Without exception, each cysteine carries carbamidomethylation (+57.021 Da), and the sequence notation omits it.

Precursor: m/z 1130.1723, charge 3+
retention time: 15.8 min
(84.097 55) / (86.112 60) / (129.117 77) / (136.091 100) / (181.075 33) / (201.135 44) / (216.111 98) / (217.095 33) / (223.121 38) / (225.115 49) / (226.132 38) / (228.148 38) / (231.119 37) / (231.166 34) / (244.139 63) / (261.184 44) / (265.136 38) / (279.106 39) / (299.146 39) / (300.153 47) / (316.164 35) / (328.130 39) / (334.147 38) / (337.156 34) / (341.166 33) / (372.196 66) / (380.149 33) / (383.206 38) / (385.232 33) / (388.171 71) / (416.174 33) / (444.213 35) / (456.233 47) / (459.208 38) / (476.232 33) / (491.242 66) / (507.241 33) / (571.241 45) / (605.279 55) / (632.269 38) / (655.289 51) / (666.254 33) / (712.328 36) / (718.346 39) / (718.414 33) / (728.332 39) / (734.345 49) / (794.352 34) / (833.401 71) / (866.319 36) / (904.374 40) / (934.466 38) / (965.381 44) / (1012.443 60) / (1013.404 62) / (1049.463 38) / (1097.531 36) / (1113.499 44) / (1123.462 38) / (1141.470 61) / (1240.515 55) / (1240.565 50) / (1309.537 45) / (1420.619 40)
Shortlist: {"KFAYSHYDEVSQMVIAATSYYTDINTENK": "90%"}
Molecular formula: C151H222N36O51S; Calculated mass: 3387.5605 Da; Bond coverage: 12 of 28; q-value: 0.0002; Precursor neutral mass: 3387.495 Da; Residues the ladder does not order: K1-S5, Y7-D8, S11-Q12, M13-Y20, T26-K29
Marked peaks: b5(2+) = 299.146; y3-H2O = 372.196; y8-NH3(2+) = 459.208; y4 = 491.242; b9(2+) = 571.241; y5 = 605.279; b11-H2O(2+) = 655.289; y6 = 718.346; b12(2+) = 728.332; b6 = 734.345; y7 = 833.401; y8 = 934.466; b8 = 1012.443; y9 = 1097.531; a9 = 1113.499; b9-H2O = 1123.462; b9 = 1141.470; b10 = 1240.565; b11-H2O = 1309.537

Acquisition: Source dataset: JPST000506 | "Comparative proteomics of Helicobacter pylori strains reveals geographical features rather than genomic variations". The sample: organism: Helicobacter pylori. For digestion, trypsin was used.